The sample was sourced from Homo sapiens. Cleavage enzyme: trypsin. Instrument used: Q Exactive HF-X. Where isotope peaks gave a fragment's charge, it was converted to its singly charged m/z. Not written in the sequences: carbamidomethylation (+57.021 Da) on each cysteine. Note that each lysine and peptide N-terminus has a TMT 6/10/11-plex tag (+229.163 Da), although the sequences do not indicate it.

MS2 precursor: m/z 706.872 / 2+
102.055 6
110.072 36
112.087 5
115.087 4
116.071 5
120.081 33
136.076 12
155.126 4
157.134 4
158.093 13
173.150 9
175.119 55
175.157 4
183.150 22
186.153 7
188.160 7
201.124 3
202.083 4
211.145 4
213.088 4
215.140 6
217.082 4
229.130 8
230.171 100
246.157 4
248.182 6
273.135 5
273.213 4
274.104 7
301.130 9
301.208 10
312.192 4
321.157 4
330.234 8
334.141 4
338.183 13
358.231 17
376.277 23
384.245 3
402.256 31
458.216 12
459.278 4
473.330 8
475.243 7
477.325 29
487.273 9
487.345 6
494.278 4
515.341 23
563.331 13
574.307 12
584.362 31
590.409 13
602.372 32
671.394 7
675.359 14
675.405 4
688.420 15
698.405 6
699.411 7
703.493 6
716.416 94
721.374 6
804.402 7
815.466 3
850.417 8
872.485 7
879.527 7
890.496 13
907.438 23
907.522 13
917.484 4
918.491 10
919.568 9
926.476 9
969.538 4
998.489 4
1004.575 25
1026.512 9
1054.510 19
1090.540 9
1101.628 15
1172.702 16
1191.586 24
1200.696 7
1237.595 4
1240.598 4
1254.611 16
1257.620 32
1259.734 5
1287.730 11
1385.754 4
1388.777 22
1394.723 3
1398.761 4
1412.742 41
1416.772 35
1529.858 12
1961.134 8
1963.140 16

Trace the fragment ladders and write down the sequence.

Precursor neutral mass is 1411.729 Da (m/z 706.872, charge state 2+).

Here is the y series, read from the C-terminus and starting from water plus a proton (19.018):
y1 175.119: +156.101 = R
y2 246.157: +71.038 = A
y? 563.331: +317.174 = an unassigned stretch
y? 926.476: +363.145 = an unassigned stretch
From the last y ion to the whole peptide (MH+): 486.26 = perhaps A + W, or C(+57.02) + P, or E + Q, after taking off the terminal +229.16 (order unknown)

Stepping through the b ions from the N-terminus, beginning from a proton (1.007):
b1 358.231: +357.224 = Q with the terminal +229.16
b2 487.273: +129.042 = E
b3 574.307: +87.034 = S
b4 721.374: +147.067 = F
b5 850.417: +129.043 = E
b6 907.438: +57.021 = G
b7 1054.510: +147.072 = F
Delta (MH+ - H2O - last b): 340.22 = an unassigned stretch

b 1054.510 plus y 246.157 differs from the neutral mass plus two protons by 113.08 = L/I

The matching peptide is QESFEGFIAR; 1411.730 Da is its calculated mass. The steps do not tell L from I, so the letters chosen there are not shown by the ladders.

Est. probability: 0.99
What each peak is:
imm E: 102.055
imm R-NH3: 112.087
imm F: 120.081
y1-NH3: 158.093
y1: 175.119
y2-NH3: 229.130
intact tag: 230.171
y2: 246.157
a1: 330.234
int(FEG): 334.141
b1: 358.231
a2: 459.278
b2: 487.273
y5: 563.331
b3: 574.307
b4: 721.374
b5: 850.417
b6: 907.438
y8: 926.476
a7: 1026.512
b7: 1054.510
p: 1412.742